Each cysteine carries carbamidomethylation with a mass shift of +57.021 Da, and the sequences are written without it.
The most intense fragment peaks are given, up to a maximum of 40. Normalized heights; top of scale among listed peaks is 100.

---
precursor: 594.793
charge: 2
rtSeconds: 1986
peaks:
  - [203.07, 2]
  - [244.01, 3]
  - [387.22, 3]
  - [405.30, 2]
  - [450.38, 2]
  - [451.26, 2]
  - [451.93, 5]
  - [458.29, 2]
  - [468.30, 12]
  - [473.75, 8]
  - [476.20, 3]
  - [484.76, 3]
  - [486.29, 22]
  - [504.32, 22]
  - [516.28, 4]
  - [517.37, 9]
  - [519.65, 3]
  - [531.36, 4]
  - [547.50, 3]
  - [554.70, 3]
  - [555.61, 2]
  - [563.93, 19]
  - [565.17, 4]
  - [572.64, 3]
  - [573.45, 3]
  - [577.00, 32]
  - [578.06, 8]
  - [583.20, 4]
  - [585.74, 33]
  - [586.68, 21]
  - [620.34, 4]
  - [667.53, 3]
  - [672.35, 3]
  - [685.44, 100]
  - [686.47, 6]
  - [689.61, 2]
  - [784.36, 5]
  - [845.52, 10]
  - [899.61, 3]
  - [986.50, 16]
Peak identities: y_5 (517.37), y_7 +PA (685.44), y_8 +V (784.36), y_9 +D (899.61), y_9(2+) (450.38), y_10 +S (986.50), b_2 +TT (203.07), b_4 +SD (405.30), b_5 +V (504.32), b_7 +PA (672.35), y_7-H2O (667.53), y_10-H2O(2+) (484.76), b_4-H2O (387.22), b_5-H2O (486.29), a_5 (476.20), precursor-H2O(2+) (585.74), y_7 isotope (686.47)
Best candidate: TTSDVPAPDGTK [fairly confident, 90%]
Share of listed intensity explained: 60%; Bonds covered: 5 of 11; Protein's organism: Rhizobium leguminosarum; Measured neutral mass: 1187.571 Da; Residues the ladder does not order: P6-A7, P8-K12

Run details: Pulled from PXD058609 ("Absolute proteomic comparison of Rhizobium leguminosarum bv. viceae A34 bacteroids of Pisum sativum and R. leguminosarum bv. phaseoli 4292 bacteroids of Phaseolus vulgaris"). Conditions of this sample: material: root nodule bacteroids. Peptides were produced with trypsin as the protease. Instrument: LTQ Orbitrap (fragmentation by CID). Fragment tolerance: 0.5 m/z.